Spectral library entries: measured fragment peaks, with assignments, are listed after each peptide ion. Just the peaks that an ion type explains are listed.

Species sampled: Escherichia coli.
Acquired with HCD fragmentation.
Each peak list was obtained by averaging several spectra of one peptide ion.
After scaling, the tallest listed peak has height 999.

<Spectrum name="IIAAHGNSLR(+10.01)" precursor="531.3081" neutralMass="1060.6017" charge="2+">
<mz>110.0715 167.0928 181.1084 183.1128 185.1274 195.0876 199.1805 201.1233 209.1032 227.1753 259.1036 280.1403 298.2120 347.1865 382.7054 385.2430 396.1626 418.2233 482.2629 499.2863 556.3076 693.3666 764.4035 835.4409 948.5244</mz>
<h>999 80 68 84 456 114 730 132 155 372 43 126 181 523 90 50 40 96 50 97 864 402 309 784 78</h>
<annotation>"Imm-H" "int(HG-CO)" "int(AH-CO)" "int(SL-H2O)" "y1+" "int(HG)" "a2+" "int(SL)" "int(AH)" "b2+" "int(GNS)" "int(AAH)" "b3+" "y6++" "b8++" "y3+" "int(HGNS)" "y8++" "y4-NH3+" "y4+" "y5+" "y6+" "b8+" "y8+" "y9+"</annotation>
</Spectrum>
Probability correct: 99%

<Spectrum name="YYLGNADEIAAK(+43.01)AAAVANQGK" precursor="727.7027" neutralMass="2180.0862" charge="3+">
<mz>129.1025 130.0862 136.0758 143.0814 147.1134 204.1345 214.1192 299.1385 314.1437 315.1668 316.1129 327.1335 332.1931 446.2368 517.2726 594.2540 616.3439 665.2930 682.3215 687.3802 741.3902 758.4191 797.3492 829.4507 909.3685 926.3964 983.5231 1022.4500 1039.4749 1110.5048 1181.5365</mz>
<h>229 86 999 122 101 105 75 696 56 173 63 341 184 341 619 72 476 71 87 492 75 520 93 601 124 148 91 60 107 86 68</h>
<annotation>"y1-H2O+" "y1-NH3+" "Imm-Y" "int(AA)" "y1+" "y2+" "int(AAA)" "a2+" "int(ANQ)" "y3-NH3+" "int(ADE)" "b2+" "y3+" "y4+" "y5+" "b5-NH3+" "y6+" "b6-NH3+" "b6+" "y7+" "y8-NH3+" "y8+" "b7+" "y9+" "b8-NH3+" "b8+" "y10-NH3+" "b9-NH3+" "b9+" "b10+" "b11+"</annotation>
</Spectrum>
Probability correct: 99%

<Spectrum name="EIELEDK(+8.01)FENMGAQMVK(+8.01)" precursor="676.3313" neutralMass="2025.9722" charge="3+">
<mz>101.0710 102.0550 104.0528 120.0806 129.0656 137.1161 155.1266 200.1024 215.1384 225.1227 227.0657 244.0920 245.0760 246.0901 252.1428 254.1948 257.1235 277.1175 354.1647 358.1597 372.1754 385.2344 391.1607 495.2824 496.2663 513.2931 584.3298 641.3513 772.3914 886.4337 1015.4749 1162.5431</mz>
<h>196 483 177 258 329 669 224 71 999 228 31 31 28 29 109 126 178 35 128 25 34 116 28 31 52 45 49 208 72 64 63 51</h>
<annotation>"Imm-Q" "a1+" "Imm-M" "Imm-F" "int(GA)" "y1-H2O+" "y1+" "int(AQ)" "a2+" "b2-H2O+" "int(ED-H2O)" "int(EN)" "int(ED)" "int(NM)" "int(DK(+8.01))" "y2+" "int(GAQ)" "int(FE)" "b3-H2O+" "int(LED)" "b3+" "y3+" "int(FEN)" "y4-H2O+" "y4-NH3+" "y4+" "y5+" "y6+" "y7+" "y8+" "y9+" "y10+"</annotation>
</Spectrum>
Probability correct: 99%

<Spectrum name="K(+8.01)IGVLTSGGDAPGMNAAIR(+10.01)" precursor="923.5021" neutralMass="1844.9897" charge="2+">
<mz>129.1020 155.0811 157.0967 171.1123 185.1268 186.0868 197.1280 215.1384 222.2049 226.1179 232.1893 250.1997 307.2208 369.2473 371.2279 378.2942 400.1646 406.2890 440.2847 491.3781 519.3727 537.3014 554.3271 742.3884 839.4409 910.4778 1025.5042 1082.5251 1139.5470 1226.5787 1327.6261 1440.7100 1596.7990</mz>
<h>181 58 84 66 445 63 74 75 142 44 81 56 57 51 48 258 69 79 68 163 55 49 59 56 472 999 58 90 243 349 375 225 95</h>
<annotation>"int(GV-CO)" "int(PG)" "int(GV)" "int(IG)" "y1+" "int(NA)" "int(LT-H2O)" "int(LT)" "a2+" "int(APG)" "b2-H2O+" "b2+" "b3+" "y3+" "int(GVLT)" "a4+" "int(PGMN)" "b4+" "y4+" "a5+" "b5+" "y5-NH3+" "y5+" "y7+" "y8+" "y9+" "y10+" "y11+" "y12+" "y13+" "y14+" "y15+" "y17+"</annotation>
</Spectrum>
Probability correct: 99%

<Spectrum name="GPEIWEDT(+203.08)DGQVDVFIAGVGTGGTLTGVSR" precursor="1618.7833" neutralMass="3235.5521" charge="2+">
<mz>101.0711 120.0807 127.0864 155.0812 159.0913 175.1186 185.1271 186.0870 199.1074 226.1181 227.1021 243.1334 244.1282 256.1284 262.1503 284.1234 316.1281 340.1857 369.2123 397.2067 401.2146 418.2400 519.2888 632.3725 847.4619 948.5078 1005.5309 1104.5967 1161.6208 1232.6566 1345.7399 1492.8097 1591.8669</mz>
<h>220 577 250 501 346 495 269 168 281 183 900 230 177 195 259 882 169 406 222 222 151 340 302 180 370 163 999 171 749 804 308 318 147</h>
<annotation>"Imm-Q" "Imm-F" "a2+" "b2+" "Imm-W" "y1+" "int(IA)" "int(GQ)" "int(PE-CO)" "int(GVS-H2O)" "int(PE)" "int(EI)" "int(GVS)" "a3+" "y2+" "b3+" "int(WE)" "int(PEI)" "a4+" "b4+" "y4-NH3+" "y4+" "y5+" "y6+" "y9+" "y10+" "y11+" "y12+" "y13+" "y14+" "y15+" "y16+" "y17+"</annotation>
</Spectrum>
Probability correct: 99%